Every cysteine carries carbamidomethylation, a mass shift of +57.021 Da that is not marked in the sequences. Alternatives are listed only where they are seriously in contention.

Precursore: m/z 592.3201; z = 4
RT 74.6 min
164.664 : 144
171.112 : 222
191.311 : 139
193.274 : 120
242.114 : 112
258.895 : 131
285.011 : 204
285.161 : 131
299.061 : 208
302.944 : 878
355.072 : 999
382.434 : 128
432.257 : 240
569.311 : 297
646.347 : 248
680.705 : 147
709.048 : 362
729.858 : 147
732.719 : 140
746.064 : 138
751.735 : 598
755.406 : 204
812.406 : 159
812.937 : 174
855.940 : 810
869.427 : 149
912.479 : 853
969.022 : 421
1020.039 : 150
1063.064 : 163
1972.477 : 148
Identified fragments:
432.257  y4
569.311  y5
285.161  y5^2
869.427  y7
812.406  y13^2
855.940  y14^2
912.479  y15^2
969.022  y16^2
646.347  y16^3
1063.064  y18^2
709.048  y18^3
732.719  y19^3
751.735  y20^3
171.112  b2
Plausible peptides:
#1 IGASTLLSDIERQIYHHVTGR [0.99]
Monoisotopic mass: 2365.2502 Da
Precursor error: +0.4 ppm
Cleavages seen: 10 of 20
Protein match: Deoxyribose-phosphate aldolase (DERA, Q9Y315)
Order taken from the database: S4-T5, D9-I14, Y15-H16, V18-R21

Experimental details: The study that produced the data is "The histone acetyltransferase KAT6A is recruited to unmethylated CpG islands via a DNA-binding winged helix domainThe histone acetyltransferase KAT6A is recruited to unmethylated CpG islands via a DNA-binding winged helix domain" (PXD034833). Organism(s): Homo sapiens. Cleavage enzyme: trypsin. Recorded with HCD fragmentation (instrument: Q Exactive HF).